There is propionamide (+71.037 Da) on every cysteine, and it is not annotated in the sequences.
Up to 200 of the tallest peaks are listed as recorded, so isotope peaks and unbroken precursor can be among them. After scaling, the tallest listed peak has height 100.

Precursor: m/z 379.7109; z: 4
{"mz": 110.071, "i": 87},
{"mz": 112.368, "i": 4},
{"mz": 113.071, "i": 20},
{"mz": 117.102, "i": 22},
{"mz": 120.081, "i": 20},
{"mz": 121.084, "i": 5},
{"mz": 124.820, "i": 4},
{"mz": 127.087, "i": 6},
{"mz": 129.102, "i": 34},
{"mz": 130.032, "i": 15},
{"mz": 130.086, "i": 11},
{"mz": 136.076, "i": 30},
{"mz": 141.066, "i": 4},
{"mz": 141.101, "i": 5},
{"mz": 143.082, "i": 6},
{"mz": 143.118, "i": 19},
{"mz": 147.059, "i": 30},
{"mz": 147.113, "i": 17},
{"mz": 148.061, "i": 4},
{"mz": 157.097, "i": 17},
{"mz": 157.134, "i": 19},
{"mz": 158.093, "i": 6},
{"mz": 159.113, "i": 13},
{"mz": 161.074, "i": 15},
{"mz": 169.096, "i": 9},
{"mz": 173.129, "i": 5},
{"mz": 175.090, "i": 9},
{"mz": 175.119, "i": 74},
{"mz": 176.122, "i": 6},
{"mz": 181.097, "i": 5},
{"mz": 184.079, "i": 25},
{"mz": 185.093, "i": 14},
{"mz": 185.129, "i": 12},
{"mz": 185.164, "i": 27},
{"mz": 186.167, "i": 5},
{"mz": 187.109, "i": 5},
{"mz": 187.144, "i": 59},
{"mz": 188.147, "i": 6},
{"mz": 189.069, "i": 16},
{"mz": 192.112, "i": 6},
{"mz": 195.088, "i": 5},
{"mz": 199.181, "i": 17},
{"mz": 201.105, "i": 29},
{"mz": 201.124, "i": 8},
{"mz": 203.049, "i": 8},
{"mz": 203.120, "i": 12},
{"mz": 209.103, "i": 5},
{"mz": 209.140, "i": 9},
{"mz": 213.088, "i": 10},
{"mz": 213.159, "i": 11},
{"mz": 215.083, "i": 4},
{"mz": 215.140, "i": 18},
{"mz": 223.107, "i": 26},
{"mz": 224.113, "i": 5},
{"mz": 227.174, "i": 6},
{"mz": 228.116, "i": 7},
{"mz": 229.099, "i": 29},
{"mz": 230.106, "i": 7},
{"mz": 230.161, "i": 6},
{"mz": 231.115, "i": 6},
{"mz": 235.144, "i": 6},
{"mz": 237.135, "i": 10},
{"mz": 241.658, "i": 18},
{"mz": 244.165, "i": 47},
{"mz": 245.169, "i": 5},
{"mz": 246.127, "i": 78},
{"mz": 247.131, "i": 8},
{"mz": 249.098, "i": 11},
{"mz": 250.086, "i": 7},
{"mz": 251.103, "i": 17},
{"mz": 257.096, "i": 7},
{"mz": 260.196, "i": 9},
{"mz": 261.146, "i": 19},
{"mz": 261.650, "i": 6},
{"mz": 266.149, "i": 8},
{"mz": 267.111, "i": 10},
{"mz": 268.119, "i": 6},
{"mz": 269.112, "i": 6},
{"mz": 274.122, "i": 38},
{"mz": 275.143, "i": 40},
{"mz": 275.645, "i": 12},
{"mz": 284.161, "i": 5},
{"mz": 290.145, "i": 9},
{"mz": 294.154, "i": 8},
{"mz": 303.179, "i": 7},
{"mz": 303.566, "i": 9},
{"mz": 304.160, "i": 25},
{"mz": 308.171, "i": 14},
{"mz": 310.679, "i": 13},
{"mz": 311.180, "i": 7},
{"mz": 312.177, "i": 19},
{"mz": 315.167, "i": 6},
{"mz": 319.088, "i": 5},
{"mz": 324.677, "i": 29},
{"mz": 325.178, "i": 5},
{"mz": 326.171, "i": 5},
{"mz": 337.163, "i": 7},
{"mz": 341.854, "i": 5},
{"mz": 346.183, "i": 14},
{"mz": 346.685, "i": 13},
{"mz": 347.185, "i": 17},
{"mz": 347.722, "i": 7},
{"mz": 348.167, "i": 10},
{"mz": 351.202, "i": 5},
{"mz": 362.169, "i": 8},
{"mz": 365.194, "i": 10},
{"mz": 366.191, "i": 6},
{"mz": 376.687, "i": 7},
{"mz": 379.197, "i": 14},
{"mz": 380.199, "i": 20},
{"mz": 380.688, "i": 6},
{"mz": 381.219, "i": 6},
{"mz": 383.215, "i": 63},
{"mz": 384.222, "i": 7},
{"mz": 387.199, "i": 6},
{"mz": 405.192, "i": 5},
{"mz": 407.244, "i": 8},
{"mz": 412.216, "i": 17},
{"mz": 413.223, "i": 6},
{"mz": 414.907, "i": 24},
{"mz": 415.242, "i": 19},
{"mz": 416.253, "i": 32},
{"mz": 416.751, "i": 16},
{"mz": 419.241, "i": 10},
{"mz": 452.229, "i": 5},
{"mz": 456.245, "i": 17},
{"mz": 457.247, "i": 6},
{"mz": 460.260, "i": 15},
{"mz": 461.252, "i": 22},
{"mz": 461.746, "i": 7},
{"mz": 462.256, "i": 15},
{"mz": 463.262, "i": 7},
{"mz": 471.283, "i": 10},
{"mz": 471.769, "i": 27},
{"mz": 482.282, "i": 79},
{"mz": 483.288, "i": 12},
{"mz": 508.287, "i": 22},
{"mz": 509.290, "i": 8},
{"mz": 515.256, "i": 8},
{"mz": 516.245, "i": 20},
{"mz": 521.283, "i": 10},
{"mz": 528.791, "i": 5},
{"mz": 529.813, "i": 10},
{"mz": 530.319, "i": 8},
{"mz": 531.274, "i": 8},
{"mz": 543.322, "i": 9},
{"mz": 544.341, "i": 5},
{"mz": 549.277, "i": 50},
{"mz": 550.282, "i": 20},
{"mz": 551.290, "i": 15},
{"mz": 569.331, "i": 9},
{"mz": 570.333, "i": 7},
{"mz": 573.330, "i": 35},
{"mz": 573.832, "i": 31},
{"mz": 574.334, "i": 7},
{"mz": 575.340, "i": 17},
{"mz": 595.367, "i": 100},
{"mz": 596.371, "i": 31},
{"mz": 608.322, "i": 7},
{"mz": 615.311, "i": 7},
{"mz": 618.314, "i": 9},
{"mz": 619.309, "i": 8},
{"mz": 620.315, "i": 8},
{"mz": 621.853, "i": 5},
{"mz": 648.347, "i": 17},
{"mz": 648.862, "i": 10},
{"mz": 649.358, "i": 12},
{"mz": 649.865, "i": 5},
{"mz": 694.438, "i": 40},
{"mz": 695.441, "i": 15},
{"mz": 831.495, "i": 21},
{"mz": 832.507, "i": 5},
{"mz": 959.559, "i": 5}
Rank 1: VCPSVQHVLVAHR
Match confidence: 99%
Competing matches: n/a
Chemical formula: C66H110N22O17S
Share of listed intensity explained: 41%
Peaks accounted for:
  175.119 y1
  312.177 y2
  383.215 y3
  192.112 y3^2
  482.282 y4
  595.367 y5
  694.438 y6
  347.722 y6^2
  831.495 y7
  416.253 y7^2
  959.559 y8
  529.813 y9^2
  573.330 y10^2
  621.853 y11^2
  414.907 y11^3
  274.122 b2
  158.093 y1-NH3
  366.191 y3-NH3
  471.769 y8-NH3^2
  452.229 b8-H2O^2
  246.127 a2
  266.149 int(PSV-H2O)
  284.161 int(PSV)
  308.171 int(VAH)
  315.167 int(SVQ)
  365.194 int(VQH)
  412.216 int(PSVQ)
  549.277 int(PSVQH)
  648.347 int(PSVQHV)
  110.071 imm. H
  176.122 y1 M+1
  247.131 a2 M+1
  384.222 y3 M+1
  413.223 int(PSVQ) M+1
  415.242 y11^3 M+1
  416.751 y7^2 M+1
  483.288 y4 M+1
  530.319 y9^2 M+1
  550.282 int(PSVQH) M+1
  551.290 int(PSVQH) M+2
  573.832 y10^2 M+1
  574.334 y10^2 M+2
  596.371 y5 M+1
  695.441 y6 M+1

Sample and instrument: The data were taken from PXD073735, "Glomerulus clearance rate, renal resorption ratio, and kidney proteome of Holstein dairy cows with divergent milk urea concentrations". Taxon: Bos taurus. Sample conditions: strain: German Holstein; material: kidney cortex and medulla; medium: total mixed ration, 15% crude protein. The digest was prepared with trypsin. Tandem mass spectra were obtained on Q Exactive HF.